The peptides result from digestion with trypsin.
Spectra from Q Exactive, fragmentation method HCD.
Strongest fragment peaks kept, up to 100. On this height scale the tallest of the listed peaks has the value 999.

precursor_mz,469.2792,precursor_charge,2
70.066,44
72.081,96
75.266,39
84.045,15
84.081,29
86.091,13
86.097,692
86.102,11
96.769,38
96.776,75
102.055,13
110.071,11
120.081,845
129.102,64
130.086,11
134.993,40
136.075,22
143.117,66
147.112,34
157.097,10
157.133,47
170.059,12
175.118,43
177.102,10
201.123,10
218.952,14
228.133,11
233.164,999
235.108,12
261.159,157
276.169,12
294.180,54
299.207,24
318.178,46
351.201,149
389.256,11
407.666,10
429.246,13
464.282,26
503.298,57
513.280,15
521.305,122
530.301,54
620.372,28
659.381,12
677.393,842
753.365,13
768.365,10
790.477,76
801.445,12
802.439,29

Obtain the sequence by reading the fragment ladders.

Precursor m/z 469.2792, charge 2+, neutral mass 936.544 Da.

Reading from the C-terminal end, the y series starts at water plus a proton (19.018):
y1 147.112: +128.094 = K
y2 294.180: +147.068 = F
y3 351.201: +57.021 = G
y4 464.282: +113.081 = L/I
y5 521.305: +57.023 = G
y6 620.372: +99.067 = V
y7 677.393: +57.021 = G
y8 790.477: +113.084 = L/I
Going from the last y ion to the whole peptide (MH+): 147.07 = F

b-ion ladder, read starting at the N-terminus, from a single proton (1.007):
b2 261.159: +260.152 = a gap consistent with F + L/I
b3 318.178: +57.019 = G

Assigned peptide FIGVGIGFK, theoretical mass 936.543 Da. Note that the steps do not separate L from I.

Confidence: secure
Fragment matches: 72.081 is Imm-V, 84.081 is Imm-K-NH3, 86.097 is Imm-L/I, 120.081 is Imm-F, 129.102 is y1-H2O, 130.086 is y1-NH3, 147.112 is y1, 157.097 is internal GV, 228.133 is internal GIG, 233.164 is a2, 261.159 is b2, 276.169 is y2-H2O, 294.180 is y2, 318.178 is b3, 351.201 is y3, 464.282 is y4, 521.305 is y5, 620.372 is y6, 677.393 is y7, 790.477 is y8